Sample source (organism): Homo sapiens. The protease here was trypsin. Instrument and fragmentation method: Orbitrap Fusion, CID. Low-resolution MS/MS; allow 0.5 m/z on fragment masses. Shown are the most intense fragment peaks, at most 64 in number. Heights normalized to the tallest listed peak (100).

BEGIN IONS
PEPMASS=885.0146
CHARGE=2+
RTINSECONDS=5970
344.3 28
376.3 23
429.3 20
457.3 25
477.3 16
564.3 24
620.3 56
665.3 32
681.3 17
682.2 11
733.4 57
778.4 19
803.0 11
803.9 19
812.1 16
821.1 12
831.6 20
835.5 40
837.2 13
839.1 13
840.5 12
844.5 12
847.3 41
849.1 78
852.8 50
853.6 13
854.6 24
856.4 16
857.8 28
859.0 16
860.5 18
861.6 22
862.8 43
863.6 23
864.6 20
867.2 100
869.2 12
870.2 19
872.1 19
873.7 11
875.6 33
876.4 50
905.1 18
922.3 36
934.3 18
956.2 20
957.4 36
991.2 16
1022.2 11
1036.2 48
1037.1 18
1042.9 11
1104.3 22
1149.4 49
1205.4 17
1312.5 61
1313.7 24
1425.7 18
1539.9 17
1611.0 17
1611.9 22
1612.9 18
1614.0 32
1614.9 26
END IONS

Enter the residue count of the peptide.
Peptide length = 12 residues.

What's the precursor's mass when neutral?
(m/z − 1.00728) × 2 = 1768.015 Da.

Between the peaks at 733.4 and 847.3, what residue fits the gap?
The separation is 113.9, consistent with asparagine (N) at residue mass 114.0.

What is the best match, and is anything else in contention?
[TMT6plex]-NIYLNSGLTSTK[TMT6plex]
P(correct): 0.99

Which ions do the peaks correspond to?
376.3,y1
477.3,y2
564.3,y3
665.3,y4
778.4,y5
835.5,y6
922.3,y7
1036.2,y8
1149.4,y9
1312.5,y10
1425.7,y11
344.3,b1
457.3,b2
620.3,b3
733.4,b4
847.3,b5
934.3,b6
429.3,a2
876.4,precursor-H2O++
1037.1,y8 iso1

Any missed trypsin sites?
It has none.

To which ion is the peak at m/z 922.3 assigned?
The annotation at m/z 922.3 is y7, which stands for the last 7 residues (SGLTSTK), charge 1+.

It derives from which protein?
Disintegrin and metalloproteinase domain-containing protein 17 (ADAM17, P78536), residues 377 to 388.